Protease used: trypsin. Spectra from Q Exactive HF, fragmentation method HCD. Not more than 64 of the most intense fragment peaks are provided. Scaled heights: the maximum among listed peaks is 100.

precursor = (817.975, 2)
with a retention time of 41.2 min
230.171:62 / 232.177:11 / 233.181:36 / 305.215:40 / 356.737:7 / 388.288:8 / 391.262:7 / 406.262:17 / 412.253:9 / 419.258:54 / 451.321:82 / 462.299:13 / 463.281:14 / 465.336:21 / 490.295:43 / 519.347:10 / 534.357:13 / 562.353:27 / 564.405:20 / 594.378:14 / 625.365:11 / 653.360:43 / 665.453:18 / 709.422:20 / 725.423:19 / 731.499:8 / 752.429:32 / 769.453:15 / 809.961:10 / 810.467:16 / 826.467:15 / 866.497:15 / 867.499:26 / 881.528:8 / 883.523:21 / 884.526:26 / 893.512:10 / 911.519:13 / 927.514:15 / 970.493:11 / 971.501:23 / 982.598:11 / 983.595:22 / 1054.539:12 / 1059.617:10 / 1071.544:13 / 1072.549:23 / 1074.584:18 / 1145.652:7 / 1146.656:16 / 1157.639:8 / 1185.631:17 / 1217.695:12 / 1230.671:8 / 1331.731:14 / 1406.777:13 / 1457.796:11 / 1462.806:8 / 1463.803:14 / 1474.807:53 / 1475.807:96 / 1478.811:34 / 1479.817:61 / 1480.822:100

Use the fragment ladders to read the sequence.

The precursor appears at m/z 817.975 with charge 2+; its neutral mass is 1633.935 Da.

y ladder, read from the C-terminal end, beginning with water plus a proton (19.018):
y1 451.321: +432.303 = K(+304.21)
y2 564.405: +113.084 = L/I
y3 665.453: +101.048 = T
y ion 883.523: +218.070 = possibly A + M(+15.99), or M + S
y ion 982.598: +99.075 = V
y ion 1145.652: +163.054 = Y
Intact peptide (MH+) less the final y ion: 489.29 = possibly A + N, or G + Q, after taking off the terminal +304.21

For the b series, read from the N-terminus and start from a proton (1.007):
b1 419.258: +418.251 = N with the terminal +304.21
b2 490.295: +71.037 = A
b3 653.360: +163.065 = Y
b4 752.429: +99.069 = V
b ion 970.493: +218.064 = possibly A + M(+15.99), or M + S
b ion 1071.544: +101.051 = T
From the end of the b ladder to the whole peptide (MH+, less water): 545.39 = possibly K(+304.21) + L/I

These singly charged ions give only part of the sequence: [+304.2071]-NAYV[218.064]TLK[+304.2071]. Read L as L or I.

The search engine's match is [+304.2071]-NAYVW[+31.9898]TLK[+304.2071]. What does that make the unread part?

218.064 = W[+31.9898] (calculated 218.069)
Its calculated mass is 1633.932 Da, and the precursor gives 1633.935.

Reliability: 90%
Fragment ions:
305.215 → cleaved tag
391.262 → a1
419.258 → b1
451.321 → y1
462.299 → a2
490.295 → b2
564.405 → y2
625.365 → a3
653.360 → b3
665.453 → y3
752.429 → b4
866.497 → y4-NH3
883.523 → y4
970.493 → b5
982.598 → y5
1071.544 → b6
1145.652 → y6